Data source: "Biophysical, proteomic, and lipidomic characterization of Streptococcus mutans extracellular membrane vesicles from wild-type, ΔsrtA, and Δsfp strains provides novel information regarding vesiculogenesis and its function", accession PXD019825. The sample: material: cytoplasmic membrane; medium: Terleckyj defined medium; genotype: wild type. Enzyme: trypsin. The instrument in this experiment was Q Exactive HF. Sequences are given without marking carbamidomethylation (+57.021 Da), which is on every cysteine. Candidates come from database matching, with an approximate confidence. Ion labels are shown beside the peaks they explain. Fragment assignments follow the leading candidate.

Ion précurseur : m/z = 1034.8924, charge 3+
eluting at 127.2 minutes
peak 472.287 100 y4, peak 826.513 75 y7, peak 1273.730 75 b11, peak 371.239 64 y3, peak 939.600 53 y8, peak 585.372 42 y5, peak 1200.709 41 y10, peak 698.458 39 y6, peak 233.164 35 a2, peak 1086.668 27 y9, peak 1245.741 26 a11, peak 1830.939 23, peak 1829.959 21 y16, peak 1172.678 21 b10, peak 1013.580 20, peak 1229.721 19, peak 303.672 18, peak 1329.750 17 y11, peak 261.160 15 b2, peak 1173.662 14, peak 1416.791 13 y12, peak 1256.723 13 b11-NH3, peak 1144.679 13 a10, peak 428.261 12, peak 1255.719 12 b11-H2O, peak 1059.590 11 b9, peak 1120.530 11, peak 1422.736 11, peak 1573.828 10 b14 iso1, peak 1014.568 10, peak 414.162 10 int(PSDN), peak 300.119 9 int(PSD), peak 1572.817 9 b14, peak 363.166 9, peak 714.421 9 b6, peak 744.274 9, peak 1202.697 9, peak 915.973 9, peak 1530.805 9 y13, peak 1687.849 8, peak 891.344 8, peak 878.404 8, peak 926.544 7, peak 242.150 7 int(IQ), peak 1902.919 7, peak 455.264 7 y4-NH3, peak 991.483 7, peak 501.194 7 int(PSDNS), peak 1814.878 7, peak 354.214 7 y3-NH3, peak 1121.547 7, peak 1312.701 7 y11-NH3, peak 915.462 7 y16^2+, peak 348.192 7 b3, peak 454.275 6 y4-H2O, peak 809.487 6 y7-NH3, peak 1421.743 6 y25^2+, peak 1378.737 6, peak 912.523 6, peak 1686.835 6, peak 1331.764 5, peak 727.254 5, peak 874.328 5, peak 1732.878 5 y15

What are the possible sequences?
FISPIRPFTLTPSDNSENFIQLITPVR (confident, 99%)

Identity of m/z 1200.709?
m/z: 1200.709 | Ion: y10 | Description: the last 10 residues (NFIQLITPVR), charge 1+

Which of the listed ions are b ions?
b2, b3, b6, b9, b10, b11 and b14.

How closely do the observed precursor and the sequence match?
Since the calculated m/z is 1034.8923, the error works out to +0.1 ppm.

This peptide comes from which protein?
Beta sliding clamp (dnaN, A0AAX1K1D9), residues 350 to 376.